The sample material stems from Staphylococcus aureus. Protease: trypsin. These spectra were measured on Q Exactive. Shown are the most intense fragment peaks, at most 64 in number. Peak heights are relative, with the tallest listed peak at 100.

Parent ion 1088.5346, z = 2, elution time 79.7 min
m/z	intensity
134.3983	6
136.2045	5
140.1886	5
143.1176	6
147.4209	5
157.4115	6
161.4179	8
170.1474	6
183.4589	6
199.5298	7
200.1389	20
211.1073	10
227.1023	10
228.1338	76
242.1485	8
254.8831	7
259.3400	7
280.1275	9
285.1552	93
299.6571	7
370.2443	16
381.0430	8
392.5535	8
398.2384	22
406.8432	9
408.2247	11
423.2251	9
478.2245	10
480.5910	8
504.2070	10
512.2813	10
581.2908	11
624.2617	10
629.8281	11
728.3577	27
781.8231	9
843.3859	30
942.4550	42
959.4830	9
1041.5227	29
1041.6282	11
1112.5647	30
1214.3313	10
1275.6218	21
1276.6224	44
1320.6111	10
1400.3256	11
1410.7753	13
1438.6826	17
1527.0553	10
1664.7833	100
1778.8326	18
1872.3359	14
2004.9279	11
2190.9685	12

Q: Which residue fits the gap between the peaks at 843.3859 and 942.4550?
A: The gap comes to 99.0691. The residue that fits is valine (V), residue mass 99.0684.

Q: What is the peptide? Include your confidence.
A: NLGINPEYYAVVDFTGFEK
Confidence in the match: very high, 99%

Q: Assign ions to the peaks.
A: a2 (200.1389), b2-NH3 (211.1073), PE internal (227.1023), b2 (228.1338), b3 (285.1552), a4 (370.2443), b4 (398.2384), y3 (423.2251), NPEY internal (504.2070), b5 (512.2813), y5 (581.2908), PEYYA internal (624.2617), y6 (728.3577), y7 (843.3859), y8 (942.4550), y9 (1041.5227), y10 (1112.5647), y11 (1275.6218), y12 (1438.6826), y14 (1664.7833), y15 (1778.8326)

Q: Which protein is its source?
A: Regulatory protein MsrR (msrR, Q931S1), residues 155 to 173.